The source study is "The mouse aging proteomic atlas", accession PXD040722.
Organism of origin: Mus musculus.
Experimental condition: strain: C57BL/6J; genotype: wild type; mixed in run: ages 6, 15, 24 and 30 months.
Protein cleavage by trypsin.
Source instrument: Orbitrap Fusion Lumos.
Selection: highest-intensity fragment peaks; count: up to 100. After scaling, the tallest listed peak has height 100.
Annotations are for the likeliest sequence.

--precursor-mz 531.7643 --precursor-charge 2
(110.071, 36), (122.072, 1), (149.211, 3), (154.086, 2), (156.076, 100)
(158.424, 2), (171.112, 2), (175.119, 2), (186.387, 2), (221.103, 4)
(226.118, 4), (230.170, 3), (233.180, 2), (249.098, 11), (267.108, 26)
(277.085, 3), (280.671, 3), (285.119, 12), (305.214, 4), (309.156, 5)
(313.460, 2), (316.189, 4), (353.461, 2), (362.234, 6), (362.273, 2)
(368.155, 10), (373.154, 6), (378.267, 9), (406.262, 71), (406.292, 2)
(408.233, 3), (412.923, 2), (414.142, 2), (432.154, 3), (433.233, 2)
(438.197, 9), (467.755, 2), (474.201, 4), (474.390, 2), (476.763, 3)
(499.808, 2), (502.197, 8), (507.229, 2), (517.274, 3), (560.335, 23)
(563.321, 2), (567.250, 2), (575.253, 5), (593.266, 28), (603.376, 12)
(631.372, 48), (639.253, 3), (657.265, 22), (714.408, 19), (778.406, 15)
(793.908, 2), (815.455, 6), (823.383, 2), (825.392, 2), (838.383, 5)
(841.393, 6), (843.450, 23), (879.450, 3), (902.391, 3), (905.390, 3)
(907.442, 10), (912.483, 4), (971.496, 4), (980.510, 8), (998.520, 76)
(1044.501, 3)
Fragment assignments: 156.076 is y1 +H, 285.119 is y2 +E, 432.154 is y3 +M[+15.9949], 657.265 is y6 +PGA, 406.262 is b1 +[+304.2071]-T, 560.335 is b3 +PG, 631.372 is b4 +A, 778.406 is b5 +M[+15.9949], 907.442 is b6 +E, 267.108 is y2-18, 368.155 is y3-64, 414.142 is y3-18, 593.266 is y6-64, 639.253 is y6-18, 714.408 is b5-64, 843.450 is b6-64, 378.267 is a1, 603.376 is a4, 879.450 is a6, 226.118 is internal PGA, 277.085 is internal M[+15.9949]E, 373.154 is internal PGAM[+15.9949], 502.197 is internal PGAM[+15.9949]E, 110.071 is immonium H, 305.214 is cleaved tag
Putative peptide: [+304.2071]-TPGAM[+15.9949]EH (98%)
Modifications: a TMTpro tag on the N-terminus and oxidation on M5; Molecular formula: C38[13C]7H72N10[15N]2O15S; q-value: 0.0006; Termini: one end was not made by the enzyme; Residues whose order the peaks leave open: P2-G3